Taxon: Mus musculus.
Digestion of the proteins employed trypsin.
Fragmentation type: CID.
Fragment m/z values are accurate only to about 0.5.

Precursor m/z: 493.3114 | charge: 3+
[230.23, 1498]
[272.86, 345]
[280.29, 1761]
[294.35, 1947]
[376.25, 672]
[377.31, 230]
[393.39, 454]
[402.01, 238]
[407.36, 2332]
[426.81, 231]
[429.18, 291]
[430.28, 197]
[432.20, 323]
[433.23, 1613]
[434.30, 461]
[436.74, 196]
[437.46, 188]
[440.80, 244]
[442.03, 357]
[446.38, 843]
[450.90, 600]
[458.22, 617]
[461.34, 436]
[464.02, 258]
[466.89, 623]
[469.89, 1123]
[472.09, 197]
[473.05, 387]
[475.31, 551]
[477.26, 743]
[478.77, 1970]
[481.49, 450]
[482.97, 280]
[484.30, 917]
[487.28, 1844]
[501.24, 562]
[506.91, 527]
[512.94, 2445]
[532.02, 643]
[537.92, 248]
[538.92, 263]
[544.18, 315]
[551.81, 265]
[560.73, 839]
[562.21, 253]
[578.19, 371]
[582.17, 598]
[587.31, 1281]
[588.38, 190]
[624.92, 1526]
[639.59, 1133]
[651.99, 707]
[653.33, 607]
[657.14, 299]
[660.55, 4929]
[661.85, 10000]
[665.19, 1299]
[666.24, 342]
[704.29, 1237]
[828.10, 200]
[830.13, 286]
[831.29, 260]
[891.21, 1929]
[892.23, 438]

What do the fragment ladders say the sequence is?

Precursor: m/z 493.3114; charge: 3+; neutral mass: 1476.912 Da.

Here is the y series, read from the C-terminus and starting from water plus a proton (19.018):
y1 376.25: +357.23 = K(+229.16)
y2 477.26: +101.01 = T
y3 578.19: +100.93 = T
y4 665.19: +87.00 = S
y6 891.21: +226.02 = a gap that fits E + P, or L/I + L/I (order open)
What remains between the final y ion and the whole peptide (MH+)? 586.71 = K(+229.16) with the terminal +229.16

The steps fix (tmt)-K(tmt)<gap 226.02>STTK(tmt), where a mass stands for residues that they leave open.

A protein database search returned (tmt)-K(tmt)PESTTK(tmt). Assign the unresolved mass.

PE weighs 226.095, for the gap of 226.02.
Peptide mass: 1476.912 Da (calculated).

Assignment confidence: 0.99
Fragment annotation:
* 294.35 = b1^2
* 376.25 = y1
* 377.31 = y1 iso1
* 407.36 = b3^2
* 446.38 = y6^2
* 450.90 = b4^2
* 477.26 = y2
* 487.28 = prec-H2O^3
* 501.24 = b5^2
* 551.81 = b6^2
* 578.19 = y3
* 587.31 = b1
* 588.38 = b1 iso1
* 665.19 = y4
* 666.24 = y4 iso1
* 891.21 = y6
* 892.23 = y6 iso1